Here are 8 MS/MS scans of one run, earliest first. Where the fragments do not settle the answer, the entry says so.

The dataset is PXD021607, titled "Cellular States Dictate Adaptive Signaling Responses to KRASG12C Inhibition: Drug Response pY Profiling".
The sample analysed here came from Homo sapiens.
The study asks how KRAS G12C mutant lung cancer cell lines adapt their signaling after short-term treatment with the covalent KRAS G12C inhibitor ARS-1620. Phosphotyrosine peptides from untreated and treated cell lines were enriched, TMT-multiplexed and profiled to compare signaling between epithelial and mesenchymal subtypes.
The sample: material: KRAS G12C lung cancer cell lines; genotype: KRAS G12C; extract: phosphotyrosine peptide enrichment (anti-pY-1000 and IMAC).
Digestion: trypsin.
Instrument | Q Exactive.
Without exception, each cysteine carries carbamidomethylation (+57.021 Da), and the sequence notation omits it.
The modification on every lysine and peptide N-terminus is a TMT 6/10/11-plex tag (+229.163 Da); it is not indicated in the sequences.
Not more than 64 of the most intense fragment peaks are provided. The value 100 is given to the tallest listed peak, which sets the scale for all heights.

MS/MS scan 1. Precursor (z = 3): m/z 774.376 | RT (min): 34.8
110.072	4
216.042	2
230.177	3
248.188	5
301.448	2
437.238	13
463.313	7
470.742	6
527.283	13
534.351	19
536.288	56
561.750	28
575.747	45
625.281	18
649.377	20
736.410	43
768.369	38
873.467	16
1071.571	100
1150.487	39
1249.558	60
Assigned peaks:
463.313 y2
534.351 y3
649.377 y4
736.410 y5
873.467 y6
437.238 y6²⁺
1071.571 y8
536.288 y8²⁺
1150.487 b6
575.747 b6²⁺
1249.558 b7
625.281 b7²⁺
527.283 y8-H2O²⁺
768.369 prec-NH3³⁺
110.072 immonium H
216.042 immonium Y(ph)
Hits:
#1 YTEFY[+79.9663]HVPTHSDASK with an M+1 precursor 0.80
#2 Y[+79.9663]TEFYHVPTHSDASK with an M+1 precursor 0.15

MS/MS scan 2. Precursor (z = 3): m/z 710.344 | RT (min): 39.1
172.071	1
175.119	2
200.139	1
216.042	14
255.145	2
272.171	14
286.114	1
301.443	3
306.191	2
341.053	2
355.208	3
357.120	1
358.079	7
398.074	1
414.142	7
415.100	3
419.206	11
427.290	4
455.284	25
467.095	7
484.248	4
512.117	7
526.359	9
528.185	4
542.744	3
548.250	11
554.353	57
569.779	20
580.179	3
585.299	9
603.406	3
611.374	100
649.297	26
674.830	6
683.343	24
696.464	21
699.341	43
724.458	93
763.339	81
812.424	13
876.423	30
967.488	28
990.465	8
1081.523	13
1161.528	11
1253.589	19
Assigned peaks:
175.119 y1
272.171 y2
419.206 y3
548.250 y4
649.297 y5
763.339 y6
876.423 y7
990.465 y8
554.353 b4
255.145 y2-NH3
355.208 y3-CH4SO
484.248 y4-CH4SO
585.299 y5-CH4SO
699.341 y6-CH4SO
812.424 y7-CH4SO
526.359 a4
414.142 internal GIY[+79.9663]
528.185 internal GIY[+79.9663]N
216.042 immonium Y(ph)
Hits:
#1 PAVGIY[+79.9663]NDNINTEM[+15.9949]PR 0.90
Calculated mass: 2127.9863 Da
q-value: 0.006
Specificity: one end was not made by the enzyme

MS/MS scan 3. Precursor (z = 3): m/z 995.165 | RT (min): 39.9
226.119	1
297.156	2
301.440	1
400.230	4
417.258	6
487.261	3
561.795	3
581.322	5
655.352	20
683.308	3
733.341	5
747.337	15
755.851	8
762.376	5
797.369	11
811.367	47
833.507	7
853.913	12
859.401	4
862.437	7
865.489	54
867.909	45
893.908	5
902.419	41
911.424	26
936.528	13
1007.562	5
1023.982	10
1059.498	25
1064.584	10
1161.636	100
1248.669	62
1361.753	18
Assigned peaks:
400.230 y4
487.261 y5
655.352 y7
865.489 y9
936.528 y10
1007.562 y11
1064.584 y12
1161.636 y13
581.322 y13²⁺
1248.669 y14
1361.753 y15
833.507 b3
417.258 b3²⁺
561.795 b5²⁺
683.308 b6²⁺
747.337 b7²⁺
811.367 b8²⁺
867.909 b9²⁺
911.424 b10²⁺
1023.982 b13²⁺
1059.498 b14²⁺
859.401 b9-NH3²⁺
902.419 b10-H2O²⁺
226.119 internal PGA
297.156 internal PGAA
Hits:
#1 MKDCEY[+79.9663]QQISPGAAPLPASPGAR with an M+1 precursor 0.99
Calculated mass: 2981.4546 Da
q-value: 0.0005

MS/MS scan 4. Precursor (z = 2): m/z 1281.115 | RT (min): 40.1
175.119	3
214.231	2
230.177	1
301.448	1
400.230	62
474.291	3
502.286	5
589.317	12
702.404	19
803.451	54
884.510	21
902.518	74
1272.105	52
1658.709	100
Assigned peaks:
175.119 y1
400.230 y3
1658.709 y14
502.286 b3
589.317 b4
702.404 b5
803.451 b6
902.518 b7
884.510 b7-H2O
474.291 a3
1272.105 prec-NH3²⁺
Hits:
#1 SGQSLTVPESTY[+79.9663]TSIQGDPQR with an M+1 precursor 0.80
#2 anything else 0.20

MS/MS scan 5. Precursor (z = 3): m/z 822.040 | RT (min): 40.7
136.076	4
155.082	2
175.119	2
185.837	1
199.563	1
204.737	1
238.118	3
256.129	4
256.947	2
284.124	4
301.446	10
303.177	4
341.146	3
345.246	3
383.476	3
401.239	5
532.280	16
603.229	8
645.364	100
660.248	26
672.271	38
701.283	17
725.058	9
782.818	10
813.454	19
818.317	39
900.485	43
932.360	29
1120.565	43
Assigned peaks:
175.119 y1
303.177 y2
603.229 y4
660.248 y5
818.317 y7
932.360 y8
672.271 y12²⁺
401.239 b2
532.280 b3
645.364 b4
813.454 b6
900.485 b7
1120.565 b9
155.082 internal GP
238.118 internal PAS-H2O
256.129 internal PAS
284.124 internal PGE
341.146 internal GPGE
136.076 immonium Y
Hits:
#1 NGMLPASYGPGEQNGTGGY[+79.9663]QR with an M+1 precursor 0.99
Calculated mass: 2462.0889 Da
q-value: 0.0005

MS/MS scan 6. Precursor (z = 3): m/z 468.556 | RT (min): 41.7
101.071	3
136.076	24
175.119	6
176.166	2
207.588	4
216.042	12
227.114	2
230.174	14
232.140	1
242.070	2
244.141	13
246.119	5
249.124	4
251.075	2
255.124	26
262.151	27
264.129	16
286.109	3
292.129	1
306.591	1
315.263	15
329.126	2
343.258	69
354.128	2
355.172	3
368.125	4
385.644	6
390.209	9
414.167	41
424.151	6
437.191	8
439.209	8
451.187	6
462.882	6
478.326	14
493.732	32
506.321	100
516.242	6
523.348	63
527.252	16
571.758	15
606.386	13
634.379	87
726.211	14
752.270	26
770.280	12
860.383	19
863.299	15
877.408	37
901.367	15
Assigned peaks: none
Hits: no reliable match

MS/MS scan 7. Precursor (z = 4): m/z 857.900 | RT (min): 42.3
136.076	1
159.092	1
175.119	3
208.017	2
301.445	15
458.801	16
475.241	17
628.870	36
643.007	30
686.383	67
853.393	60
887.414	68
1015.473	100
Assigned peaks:
175.119 y1
475.241 y3
887.414 y6
1015.473 y7
458.801 b4²⁺
628.870 b7²⁺
686.383 b8²⁺
853.393 prec-NH3⁴⁺
136.076 immonium Y
159.092 immonium W
Hits:
#1 ESKLPQDDDRPADEY[+79.9663]DQPWEWNR with an M+1 precursor 0.90
Calculated mass: 3426.5560 Da
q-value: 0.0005

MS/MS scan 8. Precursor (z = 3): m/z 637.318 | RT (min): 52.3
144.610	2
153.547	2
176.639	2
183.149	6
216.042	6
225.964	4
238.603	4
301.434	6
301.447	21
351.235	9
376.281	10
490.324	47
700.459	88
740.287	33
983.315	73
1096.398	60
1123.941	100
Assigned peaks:
376.281 y1
490.324 y2
700.459 y4
740.287 b5
983.315 b6
1096.398 b7
216.042 immonium Y(ph)
Hits:
#1 GNS[+79.9663]DGY[+79.9663]IIPINK with an M+1 precursor 0.99
Calculated mass: 1907.9201 Da
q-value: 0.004